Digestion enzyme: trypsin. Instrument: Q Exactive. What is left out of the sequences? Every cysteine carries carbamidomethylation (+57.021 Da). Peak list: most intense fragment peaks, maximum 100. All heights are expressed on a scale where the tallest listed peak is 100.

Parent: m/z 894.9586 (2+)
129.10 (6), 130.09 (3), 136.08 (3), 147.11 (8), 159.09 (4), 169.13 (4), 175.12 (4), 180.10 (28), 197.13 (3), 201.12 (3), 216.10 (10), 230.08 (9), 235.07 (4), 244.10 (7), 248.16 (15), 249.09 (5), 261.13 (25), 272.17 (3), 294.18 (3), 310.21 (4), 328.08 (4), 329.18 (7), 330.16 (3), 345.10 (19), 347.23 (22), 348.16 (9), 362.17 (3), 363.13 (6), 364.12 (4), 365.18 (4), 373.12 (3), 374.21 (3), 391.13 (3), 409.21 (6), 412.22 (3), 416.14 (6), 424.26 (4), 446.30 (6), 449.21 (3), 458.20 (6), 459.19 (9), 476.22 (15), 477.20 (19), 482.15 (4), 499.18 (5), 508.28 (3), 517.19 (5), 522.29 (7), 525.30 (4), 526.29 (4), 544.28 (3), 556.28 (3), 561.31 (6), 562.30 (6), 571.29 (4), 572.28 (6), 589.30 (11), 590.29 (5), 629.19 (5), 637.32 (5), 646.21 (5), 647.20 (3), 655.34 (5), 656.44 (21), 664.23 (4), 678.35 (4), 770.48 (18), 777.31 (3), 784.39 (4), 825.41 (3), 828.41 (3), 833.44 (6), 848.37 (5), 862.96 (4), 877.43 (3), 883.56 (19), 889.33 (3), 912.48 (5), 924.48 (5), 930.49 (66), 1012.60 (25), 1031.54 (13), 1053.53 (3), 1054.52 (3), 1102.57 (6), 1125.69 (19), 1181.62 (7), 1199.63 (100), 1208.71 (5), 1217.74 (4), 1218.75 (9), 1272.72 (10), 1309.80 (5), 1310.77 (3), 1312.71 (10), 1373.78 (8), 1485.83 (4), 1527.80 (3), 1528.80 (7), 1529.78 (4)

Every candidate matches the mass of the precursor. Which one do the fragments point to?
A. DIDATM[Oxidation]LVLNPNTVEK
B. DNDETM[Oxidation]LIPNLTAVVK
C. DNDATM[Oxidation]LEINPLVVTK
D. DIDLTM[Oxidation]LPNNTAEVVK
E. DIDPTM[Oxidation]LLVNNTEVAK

Chosen: C (DNDATM[Oxidation]LEINPLVVTK).

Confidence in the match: 0.99
Fragment matches: 129.10 (y1-18) | 130.09 (y1-17) | 147.11 (y1) | 230.08 (b2) | 248.16 (y2) | 310.21 (internal PLV) | 328.08 (b3-17) | 345.10 (b3) | 347.23 (y3) | 362.17 (internal TM[Oxidation]L) | 416.14 (b4) | 424.26 (internal NPLV) | 446.30 (y4) | 499.18 (b5-18) | 517.19 (b5) | 646.21 (b6-18) | 647.20 (b6-17) | 656.44 (y6) | 664.23 (b6) | 770.48 (y7) | 777.31 (b7) | 862.96 (p-64(2+)) | 883.56 (y8) | 889.33 (b8-17) | 1012.60 (y9) | 1125.69 (y10) | 1272.72 (y11) | 1373.78 (y12)